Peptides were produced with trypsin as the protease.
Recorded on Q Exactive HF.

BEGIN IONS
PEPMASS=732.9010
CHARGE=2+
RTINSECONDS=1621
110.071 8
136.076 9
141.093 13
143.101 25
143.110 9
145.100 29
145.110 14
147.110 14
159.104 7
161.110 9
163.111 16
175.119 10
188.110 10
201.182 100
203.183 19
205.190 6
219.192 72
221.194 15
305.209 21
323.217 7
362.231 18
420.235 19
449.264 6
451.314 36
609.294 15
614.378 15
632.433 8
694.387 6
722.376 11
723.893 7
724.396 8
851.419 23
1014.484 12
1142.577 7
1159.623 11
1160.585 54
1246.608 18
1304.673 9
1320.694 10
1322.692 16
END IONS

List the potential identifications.
(itraq8)-GSC(cam)LEYK(itraq8)
Posterior probability: 99%
Competing matches: nothing close

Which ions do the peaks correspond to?
ion	m/z
immonium Y	136.076
tag ion	305.209
b1	362.231
b2	449.264
y1	451.314
b3	609.294
y2	614.378
a4	694.387
b4	722.376
precursor-H2O^2	723.893
precursor-H2O^2 iso1	724.396
b5	851.419
b6	1014.484

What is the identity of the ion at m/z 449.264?
For m/z 449.264, the assignment is b2: the first 2 residues (GS), charge 1+.

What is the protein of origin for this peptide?
Integrin (C7M84_012147, A0A423SZR6), residues 237 to 243.